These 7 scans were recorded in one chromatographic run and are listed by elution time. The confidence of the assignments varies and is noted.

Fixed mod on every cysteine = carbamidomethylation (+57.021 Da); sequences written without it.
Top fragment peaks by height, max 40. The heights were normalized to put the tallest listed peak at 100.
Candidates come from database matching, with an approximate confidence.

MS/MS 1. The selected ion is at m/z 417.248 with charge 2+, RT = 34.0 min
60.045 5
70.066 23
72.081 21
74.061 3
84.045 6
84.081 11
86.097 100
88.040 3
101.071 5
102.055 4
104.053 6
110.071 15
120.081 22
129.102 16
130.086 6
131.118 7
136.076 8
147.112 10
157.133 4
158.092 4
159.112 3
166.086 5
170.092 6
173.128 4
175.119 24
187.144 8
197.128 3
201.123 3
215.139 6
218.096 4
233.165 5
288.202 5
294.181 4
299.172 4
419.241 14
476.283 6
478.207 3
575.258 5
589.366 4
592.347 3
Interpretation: LQGIQFK
Conf.: unlikely
Alternatives: none
Ion assignments:
84.045: imm. Q-17
84.081: imm. K-17
86.097: imm. L/I
101.071: imm. Q
120.081: imm. F
129.102: y1-18
130.086: y1-17
147.112: y1
294.181: y2
299.172: b3
592.347: y5

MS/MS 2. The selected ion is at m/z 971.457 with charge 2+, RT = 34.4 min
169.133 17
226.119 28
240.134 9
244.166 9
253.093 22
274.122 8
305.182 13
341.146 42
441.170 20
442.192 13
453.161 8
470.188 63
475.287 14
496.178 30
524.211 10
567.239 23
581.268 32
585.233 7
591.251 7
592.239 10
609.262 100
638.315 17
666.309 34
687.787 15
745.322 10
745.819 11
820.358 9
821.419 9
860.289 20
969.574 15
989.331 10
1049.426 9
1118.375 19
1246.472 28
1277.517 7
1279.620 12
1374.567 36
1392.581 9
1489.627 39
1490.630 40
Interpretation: LCTCKDETLSCVGLSAK
Conf.: probable
Alternatives: none
Ion assignments:
274.122: b2
305.182: y3
475.287: y5
821.419: y8
1279.620: y12

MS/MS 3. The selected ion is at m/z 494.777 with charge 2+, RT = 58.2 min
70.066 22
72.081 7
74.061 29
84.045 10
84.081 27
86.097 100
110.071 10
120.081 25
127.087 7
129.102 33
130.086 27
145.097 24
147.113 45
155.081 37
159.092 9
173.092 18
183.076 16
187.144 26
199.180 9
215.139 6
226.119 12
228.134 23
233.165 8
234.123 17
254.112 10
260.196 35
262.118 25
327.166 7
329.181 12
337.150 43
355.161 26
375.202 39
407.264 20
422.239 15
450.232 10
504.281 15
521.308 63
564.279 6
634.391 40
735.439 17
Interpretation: (pyro)-QAATINFLK
Conf.: confident
Alternatives: none
Ion assignments:
74.061: imm. T
84.045: a1
84.081: imm. K-17
86.097: imm. L/I
120.081: imm. F
129.102: y1-18
130.086: y1-17
145.097: internal AT-28
147.113: y1
155.081: a2
173.092: internal AT
183.076: b2
187.144: internal TI-28
215.139: internal TI
226.119: a3
228.134: internal IN
234.123: internal NF-28
254.112: b3
260.196: y2
262.118: internal NF
327.166: a4
329.181: internal TIN
337.150: b4-18
355.161: b4
375.202: internal INF
407.264: y3
450.232: b5-18
504.281: y4-17
521.308: y4
564.279: b6-18
634.391: y5
735.439: y6

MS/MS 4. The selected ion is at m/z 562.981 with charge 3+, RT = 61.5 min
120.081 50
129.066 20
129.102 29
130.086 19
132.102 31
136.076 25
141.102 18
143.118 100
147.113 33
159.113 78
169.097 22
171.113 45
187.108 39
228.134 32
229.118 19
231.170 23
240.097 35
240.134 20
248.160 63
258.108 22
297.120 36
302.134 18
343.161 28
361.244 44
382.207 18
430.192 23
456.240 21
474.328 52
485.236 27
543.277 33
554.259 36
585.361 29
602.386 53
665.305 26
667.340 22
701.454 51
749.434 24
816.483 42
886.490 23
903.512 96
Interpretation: AVEQGLSVSDVQLLTK
Conf.: confident
Alternatives: none
Ion assignments:
129.102: y1-18
130.086: y1-17
143.118: a2
147.113: y1
159.113: internal SV-28
169.097: internal SV-18
171.113: b2
187.108: internal SV
228.134: internal VQ
229.118: internal VE
240.097: internal EQ-18
248.160: y2
258.108: internal EQ
302.134: internal VSD
343.161: internal DVQ
361.244: y3
430.192: internal SDVQ
474.328: y4
485.236: b5
585.361: y5-17
602.386: y5
667.340: b7-18
701.454: y6
816.483: y7
886.490: y8-17
903.512: y8

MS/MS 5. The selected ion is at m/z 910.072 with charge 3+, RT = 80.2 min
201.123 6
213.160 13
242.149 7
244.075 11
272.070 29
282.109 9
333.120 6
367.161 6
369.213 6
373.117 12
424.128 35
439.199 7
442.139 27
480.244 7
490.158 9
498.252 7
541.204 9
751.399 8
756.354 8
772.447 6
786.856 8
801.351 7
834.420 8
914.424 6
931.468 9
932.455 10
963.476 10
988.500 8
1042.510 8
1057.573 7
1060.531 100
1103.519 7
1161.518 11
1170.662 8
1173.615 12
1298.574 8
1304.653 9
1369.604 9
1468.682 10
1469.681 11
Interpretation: none found

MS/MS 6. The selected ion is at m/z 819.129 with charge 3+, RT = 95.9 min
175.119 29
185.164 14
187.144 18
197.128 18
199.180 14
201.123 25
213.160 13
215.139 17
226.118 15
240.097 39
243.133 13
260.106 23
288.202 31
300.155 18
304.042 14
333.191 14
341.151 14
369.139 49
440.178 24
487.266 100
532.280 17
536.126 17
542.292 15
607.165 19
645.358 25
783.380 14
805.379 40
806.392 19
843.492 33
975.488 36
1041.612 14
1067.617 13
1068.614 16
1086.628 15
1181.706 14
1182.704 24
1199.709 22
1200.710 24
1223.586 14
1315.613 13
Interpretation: QQEAVTLPPSIHLQILSIPGWK
Conf.: possible
Alternatives: none
Ion assignments:
240.097: b2-17
300.155: internal EAV
333.191: y2
369.139: b3-17
440.178: b4-17
487.266: y4
843.492: y15^2
1041.612: y9

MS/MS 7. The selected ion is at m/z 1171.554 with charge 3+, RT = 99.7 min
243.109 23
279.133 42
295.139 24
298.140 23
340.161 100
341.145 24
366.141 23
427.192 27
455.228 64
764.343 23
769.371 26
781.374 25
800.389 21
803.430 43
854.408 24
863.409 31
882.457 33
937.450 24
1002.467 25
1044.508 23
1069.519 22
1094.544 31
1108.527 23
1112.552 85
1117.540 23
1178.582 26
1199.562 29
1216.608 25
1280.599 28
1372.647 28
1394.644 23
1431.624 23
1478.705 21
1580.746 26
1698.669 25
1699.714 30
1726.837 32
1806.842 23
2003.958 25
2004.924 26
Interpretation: no reliable match

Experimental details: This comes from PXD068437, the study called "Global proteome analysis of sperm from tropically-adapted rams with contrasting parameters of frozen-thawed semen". The sample comes from Ovis aries. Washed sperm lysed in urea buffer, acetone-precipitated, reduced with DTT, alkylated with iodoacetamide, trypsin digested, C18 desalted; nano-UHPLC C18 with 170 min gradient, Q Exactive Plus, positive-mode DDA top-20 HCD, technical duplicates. Recorded for this sample: strain: hair sheep. Peptides were generated by digestion with trypsin. Instrument for these spectra: Q Exactive Plus.